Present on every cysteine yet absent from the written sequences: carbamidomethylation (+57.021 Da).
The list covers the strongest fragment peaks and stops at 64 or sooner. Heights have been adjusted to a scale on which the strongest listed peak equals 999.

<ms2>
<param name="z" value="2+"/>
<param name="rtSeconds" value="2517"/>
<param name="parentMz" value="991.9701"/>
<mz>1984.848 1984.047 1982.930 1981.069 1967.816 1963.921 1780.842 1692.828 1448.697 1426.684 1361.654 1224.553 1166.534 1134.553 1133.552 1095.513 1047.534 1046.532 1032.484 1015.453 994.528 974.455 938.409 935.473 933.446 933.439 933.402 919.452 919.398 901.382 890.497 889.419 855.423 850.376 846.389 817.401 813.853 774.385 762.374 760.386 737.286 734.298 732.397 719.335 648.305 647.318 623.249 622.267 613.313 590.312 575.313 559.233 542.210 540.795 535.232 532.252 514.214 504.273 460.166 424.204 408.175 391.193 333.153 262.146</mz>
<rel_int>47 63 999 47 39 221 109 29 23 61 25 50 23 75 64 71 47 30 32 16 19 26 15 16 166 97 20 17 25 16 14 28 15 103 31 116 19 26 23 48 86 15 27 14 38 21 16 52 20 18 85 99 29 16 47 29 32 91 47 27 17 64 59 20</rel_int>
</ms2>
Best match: MAFGQSDLSIN(deam)GWAIESR (tentative)
Neutral mass: 1981.926 Da
Marked peaks: 1982.930 -> prec; 933.446 -> y8; 817.401 -> y15 2+; 1780.842 -> y16; 850.376 -> b8; 504.273 -> y4; 737.286 -> b7; 575.313 -> y5; 1134.553 -> y10 M+1; 391.193 -> y3; 1133.552 -> y10; 333.153 -> int(FGQ); 622.267 -> b6; 535.232 -> b5; 1032.484 -> b10-H2O; 1046.532 -> y9; 1361.654 -> y12; 919.398 -> b9-H2O; 1448.697 -> y13; 262.146 -> y2

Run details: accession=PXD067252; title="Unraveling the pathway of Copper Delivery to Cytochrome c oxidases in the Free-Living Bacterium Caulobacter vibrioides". Material from Caulobacter vibrioides NA1000 was analysed. Recorded for this sample: strain: NA1000; material: whole cells. Digestion was done with trypsin. Data acquired on timsTOF Pro.